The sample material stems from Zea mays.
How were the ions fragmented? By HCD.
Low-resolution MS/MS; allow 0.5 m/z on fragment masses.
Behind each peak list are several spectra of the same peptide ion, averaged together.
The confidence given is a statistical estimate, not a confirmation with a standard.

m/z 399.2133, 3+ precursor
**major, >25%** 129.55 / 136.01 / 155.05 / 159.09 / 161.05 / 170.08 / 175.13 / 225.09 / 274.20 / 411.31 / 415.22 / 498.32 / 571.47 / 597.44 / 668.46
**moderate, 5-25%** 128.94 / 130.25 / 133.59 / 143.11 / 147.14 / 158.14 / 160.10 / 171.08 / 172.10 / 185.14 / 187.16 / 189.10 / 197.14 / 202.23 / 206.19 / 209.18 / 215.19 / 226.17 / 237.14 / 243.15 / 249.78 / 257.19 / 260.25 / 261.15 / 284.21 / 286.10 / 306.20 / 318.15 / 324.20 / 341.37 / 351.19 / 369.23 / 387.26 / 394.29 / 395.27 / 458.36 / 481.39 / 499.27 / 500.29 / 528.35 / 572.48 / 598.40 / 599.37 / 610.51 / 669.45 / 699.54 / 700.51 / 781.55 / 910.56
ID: PGMELAVSHVR
Probability correct: 0.99
Modified residues: none | Molecular formula: C51H86N16O15S | Theoretical neutral mass: 1194.6179 Da | Share of listed intensity explained: 47% | Backbone bonds with an ion: 9 of 10
Matched peaks:
155.05 b2
158.14 y1-NH3
175.13 y1
206.19 y3^2
257.19 y2-NH3
274.20 y2
286.10 b3
387.26 a4
394.29 y3-NH3
411.31 y3
415.22 b4
498.32 y4
499.27 y4+i
528.35 b5
597.44 y5
598.40 y5+i
599.37 b6
668.46 y6
669.45 y6+i
781.55 y7
910.56 y8